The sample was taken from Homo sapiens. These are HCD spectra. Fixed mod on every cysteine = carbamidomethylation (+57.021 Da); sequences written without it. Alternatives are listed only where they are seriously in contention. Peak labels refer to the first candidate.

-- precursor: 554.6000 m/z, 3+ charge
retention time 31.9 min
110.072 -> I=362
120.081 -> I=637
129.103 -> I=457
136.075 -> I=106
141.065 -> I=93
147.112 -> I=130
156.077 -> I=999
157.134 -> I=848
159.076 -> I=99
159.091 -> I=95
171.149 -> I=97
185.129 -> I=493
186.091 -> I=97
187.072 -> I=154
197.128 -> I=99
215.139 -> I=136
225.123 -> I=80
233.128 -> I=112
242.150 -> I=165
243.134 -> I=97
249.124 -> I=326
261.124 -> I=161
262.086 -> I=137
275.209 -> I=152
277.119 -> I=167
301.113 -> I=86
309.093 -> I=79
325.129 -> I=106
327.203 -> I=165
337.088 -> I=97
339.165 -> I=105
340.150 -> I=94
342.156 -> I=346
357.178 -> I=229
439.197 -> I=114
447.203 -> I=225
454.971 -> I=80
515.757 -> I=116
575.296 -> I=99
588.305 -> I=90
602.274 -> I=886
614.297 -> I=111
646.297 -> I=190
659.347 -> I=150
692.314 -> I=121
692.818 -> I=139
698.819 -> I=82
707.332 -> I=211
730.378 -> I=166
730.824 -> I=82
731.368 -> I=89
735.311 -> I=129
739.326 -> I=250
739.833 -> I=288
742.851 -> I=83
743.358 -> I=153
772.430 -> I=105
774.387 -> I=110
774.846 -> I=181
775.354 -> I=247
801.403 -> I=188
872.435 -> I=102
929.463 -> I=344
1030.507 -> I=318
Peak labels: 156.08 (y1), 342.16 (y2), 602.27 (y4), 730.38 (y5), 801.40 (y6), 872.44 (y7), 929.46 (y8), 1030.51 (y9), 515.76 (y9++), 646.30 (y11++), 739.33 (y13++), 774.85 (y14++), 185.13 (b2), 242.15 (b3), 357.18 (y5-NH3++), 614.30 (y11-CH4SO++), 707.33 (y13-CH4SO++), 730.82 (y13-NH3++), 742.85 (y14-CH4SO++), 157.13 (a2), 141.07 (internal-TG-H2O), 159.08 (internal-TG), 187.07 (internal-GE), 233.13 (internal-PY-CO), 261.12 (internal-PY), 262.09 (internal-NM[Oxidation]), 301.11 (internal-GEN), 447.20 (internal-PYW), 575.30 (internal-KPYW), 110.07 (H immonium), 136.08 (Y immonium), 159.09 (W immonium), 739.83 (y13++ 13C), 775.35 (y14++ 13C)
Interpretation: LAGENM[Oxidation]TGAAKPYWH (confidence 99%)
Molecular formula: C74H108N20O22S
Explained intensity: 66%
Bond coverage: 12 of 14
Source protein: Apoptosis-inducing factor 1, mitochondrial (AIFM1, O95831)
Residues: 464-478
Organism: Homo sapiens